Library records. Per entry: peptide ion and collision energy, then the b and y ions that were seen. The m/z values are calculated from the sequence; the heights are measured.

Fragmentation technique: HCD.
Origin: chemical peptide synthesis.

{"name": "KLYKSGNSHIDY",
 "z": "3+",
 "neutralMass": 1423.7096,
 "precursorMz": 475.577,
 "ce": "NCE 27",
 "moz": [182.081, 242.186, 297.108, 405.250, 446.693, 508.270, 510.741, 533.345, 547.251, 564.812, 592.273, 622.325, 634.283, 648.815, 748.326, 791.441, 805.348, 878.473, 892.380, 1015.532, 1020.474, 1183.538],
 "rel_int": [70, 5, 100, 8, 3, 91, 16, 6, 3, 52, 47, 89, 5, 71, 3, 1, 8, 4, 24, 4, 9, 1],
 "annotation": ["y1", "b2", "y2", "b3", "y8++", "b9++", "y9++", "b4", "y4", "b10++", "y10++", "b11++", "y5", "y11++", "y6", "b7", "y7", "b8", "y8", "b9", "y9", "y10"]}

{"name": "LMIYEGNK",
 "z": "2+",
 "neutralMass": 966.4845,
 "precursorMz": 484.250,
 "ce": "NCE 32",
 "moz": [147.113, 245.132, 261.156, 318.177, 358.216, 362.187, 447.220, 610.283, 707.343, 723.367, 854.408],
 "rel_int": [4, 45, 8, 32, 3, 2, 27, 65, 1, 100, 31],
 "annotation": ["y1", "b2", "y2", "y3", "b3", "y6++", "y4", "y5", "b6", "y6", "y7"]}

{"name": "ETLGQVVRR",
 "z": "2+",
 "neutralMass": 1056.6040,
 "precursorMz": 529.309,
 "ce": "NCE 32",
 "moz": [175.119, 231.098, 265.182, 329.211, 331.220, 344.182, 357.722, 401.203, 414.264, 430.288, 464.788],
 "rel_int": [100, 36, 3, 5, 4, 2, 17, 3, 37, 8, 66],
 "annotation": ["y1", "b2", "y4++", "y5++", "y2", "b3", "y6++", "b4", "y7++", "y3", "y8++"]}

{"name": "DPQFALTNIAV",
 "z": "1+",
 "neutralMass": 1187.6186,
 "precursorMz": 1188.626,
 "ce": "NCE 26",
 "moz": [341.146, 488.214, 517.298, 559.251, 630.382, 672.335, 701.419, 773.383, 848.488, 887.426, 1000.510, 1071.547],
 "rel_int": [5, 11, 1, 42, 3, 55, 3, 33, 2, 30, 100, 27],
 "annotation": ["b3", "b4", "y5", "b5", "y6", "b6", "y7", "b7", "y8", "b8", "b9", "b10"]}

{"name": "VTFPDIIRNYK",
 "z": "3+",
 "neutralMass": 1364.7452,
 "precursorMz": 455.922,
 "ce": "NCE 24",
 "moz": [147.113, 201.123, 403.748, 461.261, 509.788, 583.322, 633.846, 693.404, 806.488, 921.515, 1018.568],
 "rel_int": [1, 16, 3, 2, 63, 100, 61, 2, 2, 2, 6],
 "annotation": ["y1", "b2", "y6++", "y7++", "y8++", "y9++", "y10++", "y5", "y6", "y7", "y8"]}

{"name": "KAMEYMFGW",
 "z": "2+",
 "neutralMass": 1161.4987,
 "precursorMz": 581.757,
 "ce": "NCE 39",
 "moz": [200.139, 205.097, 262.119, 331.180, 409.187, 460.222, 623.286, 754.326, 901.395, 958.416],
 "rel_int": [5, 100, 93, 10, 5, 10, 20, 16, 2, 2],
 "annotation": ["b2", "y1", "y2", "b3", "y3", "b4", "b5", "b6", "b7", "b8"]}